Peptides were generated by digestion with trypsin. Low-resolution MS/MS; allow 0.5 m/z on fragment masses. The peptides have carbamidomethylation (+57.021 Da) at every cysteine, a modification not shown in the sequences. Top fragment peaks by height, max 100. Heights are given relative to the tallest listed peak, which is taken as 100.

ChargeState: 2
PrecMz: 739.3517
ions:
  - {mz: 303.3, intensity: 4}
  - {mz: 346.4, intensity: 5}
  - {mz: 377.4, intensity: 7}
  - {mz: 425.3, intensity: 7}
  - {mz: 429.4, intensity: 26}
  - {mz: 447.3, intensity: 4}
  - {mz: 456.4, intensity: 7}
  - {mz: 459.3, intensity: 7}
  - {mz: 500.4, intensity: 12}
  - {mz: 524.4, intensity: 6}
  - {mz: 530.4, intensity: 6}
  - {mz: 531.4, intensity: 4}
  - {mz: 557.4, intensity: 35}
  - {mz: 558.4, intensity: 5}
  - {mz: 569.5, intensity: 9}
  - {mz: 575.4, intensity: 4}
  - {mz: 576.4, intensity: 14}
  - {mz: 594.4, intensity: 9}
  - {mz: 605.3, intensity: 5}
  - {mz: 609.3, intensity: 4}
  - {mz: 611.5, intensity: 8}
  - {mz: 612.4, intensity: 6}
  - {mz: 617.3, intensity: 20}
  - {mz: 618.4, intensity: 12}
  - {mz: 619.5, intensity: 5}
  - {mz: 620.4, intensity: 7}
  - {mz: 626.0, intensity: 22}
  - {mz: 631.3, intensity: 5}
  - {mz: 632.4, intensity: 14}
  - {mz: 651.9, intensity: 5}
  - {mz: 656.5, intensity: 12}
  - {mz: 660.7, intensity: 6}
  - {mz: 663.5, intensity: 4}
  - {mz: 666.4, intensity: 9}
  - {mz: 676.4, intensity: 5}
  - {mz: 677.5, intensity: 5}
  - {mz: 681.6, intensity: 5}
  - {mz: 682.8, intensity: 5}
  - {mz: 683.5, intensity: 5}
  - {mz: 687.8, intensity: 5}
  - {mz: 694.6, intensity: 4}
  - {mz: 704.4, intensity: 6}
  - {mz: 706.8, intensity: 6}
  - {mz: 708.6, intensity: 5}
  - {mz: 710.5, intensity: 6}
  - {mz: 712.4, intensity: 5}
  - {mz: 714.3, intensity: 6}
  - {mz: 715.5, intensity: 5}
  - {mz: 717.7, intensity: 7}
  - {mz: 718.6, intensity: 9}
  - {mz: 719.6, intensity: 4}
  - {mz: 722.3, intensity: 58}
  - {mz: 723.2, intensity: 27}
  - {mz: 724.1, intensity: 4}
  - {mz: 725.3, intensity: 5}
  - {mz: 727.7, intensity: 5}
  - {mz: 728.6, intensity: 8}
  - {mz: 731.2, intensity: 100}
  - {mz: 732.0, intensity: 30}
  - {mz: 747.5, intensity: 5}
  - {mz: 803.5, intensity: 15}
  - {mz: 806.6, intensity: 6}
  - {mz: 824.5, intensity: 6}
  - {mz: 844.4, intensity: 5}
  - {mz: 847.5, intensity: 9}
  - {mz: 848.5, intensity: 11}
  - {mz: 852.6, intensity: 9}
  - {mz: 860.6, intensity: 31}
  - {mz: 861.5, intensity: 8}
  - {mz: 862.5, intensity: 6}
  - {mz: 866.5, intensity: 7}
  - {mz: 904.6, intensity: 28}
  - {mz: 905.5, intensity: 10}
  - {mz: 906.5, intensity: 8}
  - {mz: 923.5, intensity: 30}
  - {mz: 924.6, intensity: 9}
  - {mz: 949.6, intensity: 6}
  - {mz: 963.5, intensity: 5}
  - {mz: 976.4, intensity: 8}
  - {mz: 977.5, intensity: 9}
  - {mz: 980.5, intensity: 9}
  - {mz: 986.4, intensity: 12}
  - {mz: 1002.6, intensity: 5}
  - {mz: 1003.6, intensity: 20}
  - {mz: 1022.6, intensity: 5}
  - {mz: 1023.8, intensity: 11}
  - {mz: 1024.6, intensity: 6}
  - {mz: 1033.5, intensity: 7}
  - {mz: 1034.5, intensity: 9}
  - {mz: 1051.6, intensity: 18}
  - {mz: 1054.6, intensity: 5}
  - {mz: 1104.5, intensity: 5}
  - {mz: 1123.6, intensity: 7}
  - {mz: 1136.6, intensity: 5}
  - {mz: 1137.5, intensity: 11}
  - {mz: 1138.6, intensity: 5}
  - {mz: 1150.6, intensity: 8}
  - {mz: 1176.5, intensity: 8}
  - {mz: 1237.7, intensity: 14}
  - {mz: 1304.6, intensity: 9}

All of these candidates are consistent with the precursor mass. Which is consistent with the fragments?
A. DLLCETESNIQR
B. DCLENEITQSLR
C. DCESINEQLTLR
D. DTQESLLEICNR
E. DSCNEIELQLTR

Candidate A.

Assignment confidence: confident
Peak annotations: 303.3 y2; 530.4 y4; 617.3 y5; 631.3 b5; 714.3 b6-H2O; 731.2 precursor-NH3^2; 847.5 y7; 976.4 y8; 1136.6 y9